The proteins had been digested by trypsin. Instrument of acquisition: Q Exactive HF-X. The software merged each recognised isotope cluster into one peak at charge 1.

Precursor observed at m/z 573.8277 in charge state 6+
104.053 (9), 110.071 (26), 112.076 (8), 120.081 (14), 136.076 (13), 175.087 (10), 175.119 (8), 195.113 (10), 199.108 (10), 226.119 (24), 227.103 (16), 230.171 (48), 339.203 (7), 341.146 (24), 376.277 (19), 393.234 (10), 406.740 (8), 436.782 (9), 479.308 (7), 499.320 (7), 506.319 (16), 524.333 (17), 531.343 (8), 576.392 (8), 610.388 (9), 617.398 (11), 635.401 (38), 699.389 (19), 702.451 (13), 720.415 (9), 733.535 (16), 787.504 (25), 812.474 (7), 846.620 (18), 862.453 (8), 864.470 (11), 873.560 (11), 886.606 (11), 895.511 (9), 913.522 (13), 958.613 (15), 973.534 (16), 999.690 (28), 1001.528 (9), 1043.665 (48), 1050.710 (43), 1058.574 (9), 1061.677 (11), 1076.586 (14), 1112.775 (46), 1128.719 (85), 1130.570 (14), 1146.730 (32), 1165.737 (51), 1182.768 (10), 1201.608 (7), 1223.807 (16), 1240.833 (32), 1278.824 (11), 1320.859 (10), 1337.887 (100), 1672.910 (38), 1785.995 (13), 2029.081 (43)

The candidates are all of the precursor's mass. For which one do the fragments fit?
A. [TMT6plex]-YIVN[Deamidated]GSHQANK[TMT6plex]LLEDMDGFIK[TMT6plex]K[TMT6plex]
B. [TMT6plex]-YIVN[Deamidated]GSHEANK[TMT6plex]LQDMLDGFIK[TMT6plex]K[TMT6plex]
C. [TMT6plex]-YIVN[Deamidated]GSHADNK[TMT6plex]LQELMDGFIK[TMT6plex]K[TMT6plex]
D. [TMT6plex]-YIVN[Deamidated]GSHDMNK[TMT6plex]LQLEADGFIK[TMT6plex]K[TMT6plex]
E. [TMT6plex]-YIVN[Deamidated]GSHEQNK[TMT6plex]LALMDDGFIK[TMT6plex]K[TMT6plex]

Pick B, [TMT6plex]-YIVN[Deamidated]GSHEANK[TMT6plex]LQDMLDGFIK[TMT6plex]K[TMT6plex]. Totals of matched b and y ions: 10 for A, 16 for B, 11 for C, 10 for D and 11 for E.

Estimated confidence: very high
Peak annotations: {"104.053": "imm. M", "110.071": "imm. H", "120.081": "imm. F", "136.076": "imm. Y", "230.171": "intact tag", "376.277": "y1", "393.234": "b1", "506.319": "b2", "720.415": "b4", "733.535": "y2", "846.620": "y3", "864.470": "b6", "973.534": "a7", "1001.528": "b7", "1050.710": "y5", "1130.570": "b8", "1165.737": "y6", "1201.608": "b9", "1278.824": "y7", "1672.910": "b11", "1785.995": "b12", "2029.081": "b14"}